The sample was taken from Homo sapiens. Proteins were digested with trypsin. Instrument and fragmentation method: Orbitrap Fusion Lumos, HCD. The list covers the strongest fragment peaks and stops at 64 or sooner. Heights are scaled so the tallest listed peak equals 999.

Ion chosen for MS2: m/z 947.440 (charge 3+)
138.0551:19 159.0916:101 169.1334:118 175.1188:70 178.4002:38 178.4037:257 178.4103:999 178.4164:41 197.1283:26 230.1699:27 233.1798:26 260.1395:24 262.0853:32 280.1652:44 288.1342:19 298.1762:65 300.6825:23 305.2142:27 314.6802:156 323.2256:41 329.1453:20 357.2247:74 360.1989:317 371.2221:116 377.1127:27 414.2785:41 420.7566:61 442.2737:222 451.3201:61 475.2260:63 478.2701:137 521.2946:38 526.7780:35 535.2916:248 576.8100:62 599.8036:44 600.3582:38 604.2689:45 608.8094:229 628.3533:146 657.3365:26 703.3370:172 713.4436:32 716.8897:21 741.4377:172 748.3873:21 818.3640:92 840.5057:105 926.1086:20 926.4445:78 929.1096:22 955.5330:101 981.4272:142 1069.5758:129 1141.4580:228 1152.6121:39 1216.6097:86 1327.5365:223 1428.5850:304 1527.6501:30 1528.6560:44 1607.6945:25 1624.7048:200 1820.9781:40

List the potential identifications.
1. [+304.2071]-HWIVDNM[+15.9949]PVTWC[+57.0215]YDVEDGQR, probability 99%

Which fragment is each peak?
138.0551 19 none
159.0916 101 imm(W)
169.1334 118 internal-PV-CO
175.1188 70 y1
178.4002 38 none
178.4037 257 none
178.4103 999 none
178.4164 41 none
197.1283 26 internal-PV
230.1699 27 none
233.1798 26 none
260.1395 24 internal-TW-CO
262.0853 32 internal-NM[+15.9949]
280.1652 44 internal-PVT-H2O
288.1342 19 internal-TW
298.1762 65 internal-PVT
300.6825 23 none
305.2142 27 intact tag
314.6802 156 b2++
323.2256 41 none
329.1453 20 internal-VDN
357.2247 74 none
360.1989 317 y3
371.2221 116 b3++
377.1127 27 internal-DNM[+15.9949]
414.2785 41 a1
420.7566 61 b4++
442.2737 222 b1
451.3201 61 none
475.2260 63 y4
478.2701 137 b5++
521.2946 38 none
526.7780 35 b6-NH3++
535.2916 248 b6++
576.8100 62 none
599.8036 44 b7-H2O++
600.3582 38 a2
604.2689 45 y5
608.8094 229 b7++
628.3533 146 b2
657.3365 26 b8++
703.3370 172 y6
713.4436 32 a3
716.8897 21 none
741.4377 172 b3
748.3873 21 b10-H2O++
818.3640 92 y7
840.5057 105 b4
926.1086 20 p-CH4SO+++
926.4445 78 none
929.1096 22 none
955.5330 101 b5
981.4272 142 y8
1069.5758 129 b6
1141.4580 228 y9
1152.6121 39 b7-CH4SO
1216.6097 86 b7
1327.5365 223 y10
1428.5850 304 y11
1527.6501 30 y12
1528.6560 44 y12 M+1
1607.6945 25 y13-NH3
1624.7048 200 y13
1820.9781 40 none

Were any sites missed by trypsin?
There are none.

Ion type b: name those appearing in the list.
b1, b2, b3, b4, b5, b6, b7 and b8.